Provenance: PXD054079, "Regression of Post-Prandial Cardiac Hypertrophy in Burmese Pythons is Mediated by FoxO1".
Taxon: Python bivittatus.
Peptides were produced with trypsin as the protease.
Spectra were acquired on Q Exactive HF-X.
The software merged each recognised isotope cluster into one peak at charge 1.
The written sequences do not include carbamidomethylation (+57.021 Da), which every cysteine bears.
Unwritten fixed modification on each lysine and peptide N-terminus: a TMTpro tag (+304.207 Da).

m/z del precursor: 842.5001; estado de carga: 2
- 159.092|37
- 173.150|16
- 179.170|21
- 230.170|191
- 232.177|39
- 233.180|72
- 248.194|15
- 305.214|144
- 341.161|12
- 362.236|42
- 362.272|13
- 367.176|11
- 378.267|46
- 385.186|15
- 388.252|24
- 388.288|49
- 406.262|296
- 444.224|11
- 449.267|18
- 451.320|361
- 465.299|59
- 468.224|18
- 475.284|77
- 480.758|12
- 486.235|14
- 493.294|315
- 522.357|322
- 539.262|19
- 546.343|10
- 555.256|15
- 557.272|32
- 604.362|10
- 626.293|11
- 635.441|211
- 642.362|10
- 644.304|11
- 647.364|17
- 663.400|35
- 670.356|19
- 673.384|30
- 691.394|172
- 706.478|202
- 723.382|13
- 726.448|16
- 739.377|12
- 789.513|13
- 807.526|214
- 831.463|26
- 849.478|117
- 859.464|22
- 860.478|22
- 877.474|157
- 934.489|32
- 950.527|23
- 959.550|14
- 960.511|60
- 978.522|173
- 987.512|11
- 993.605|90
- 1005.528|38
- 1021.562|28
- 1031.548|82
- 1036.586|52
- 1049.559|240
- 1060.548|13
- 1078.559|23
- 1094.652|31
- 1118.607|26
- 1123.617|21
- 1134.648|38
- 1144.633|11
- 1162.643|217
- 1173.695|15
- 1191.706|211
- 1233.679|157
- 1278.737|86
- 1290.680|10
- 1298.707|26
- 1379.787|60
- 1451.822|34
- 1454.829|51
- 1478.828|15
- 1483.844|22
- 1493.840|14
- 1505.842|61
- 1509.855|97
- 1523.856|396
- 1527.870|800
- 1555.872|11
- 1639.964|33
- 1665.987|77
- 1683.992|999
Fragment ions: [(451.320, "y_1+"), (522.357, "y_2+"), (635.441, "y_3+"), (706.478, "y_4+"), (807.526, "y_5+"), (993.605, "y_6+"), (1094.652, "y_7+"), (1191.706, "y_8+"), (1278.737, "y_9+"), (406.262, "b_1+"), (493.294, "b_2+"), (691.394, "b_4+"), (877.474, "b_5+"), (978.522, "b_6+"), (1049.559, "b_7+"), (1162.643, "b_8+"), (1233.679, "b_9+"), (789.513, "y_5-H2O+"), (1173.695, "y_8-H2O+"), (475.284, "b_2-H2O+"), (673.384, "b_4-H2O+"), (859.464, "b_5-H2O+"), (960.511, "b_6-H2O+"), (1031.548, "b_7-H2O+"), (1144.633, "b_8-H2O+"), (378.267, "a_1+"), (465.299, "a_2+"), (663.400, "a_4+"), (849.478, "a_5+"), (950.527, "a_6+"), (1021.562, "a_7+"), (1134.648, "a_8+"), (1683.992, "parent+"), (367.176, "internal PTW-H2O"), (385.186, "internal PTW"), (486.235, "internal PTWT"), (557.272, "internal PTWTA"), (670.356, "internal PTWTAL"), (159.092, "immonium W"), (305.214, "cleaved tag")]
Rank 1: TSPTWTALAK
ID confidence: 99%
Error: +0.2 ppm | Backbone bonds with an ion: 9 of 9 | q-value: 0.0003 | Protein match: Sodium/potassium-transporting ATPase subunit alpha (LOC103054113, A0A9F2R4B3) | Organism: Python bivittatus | Observed mass: 1682.986 Da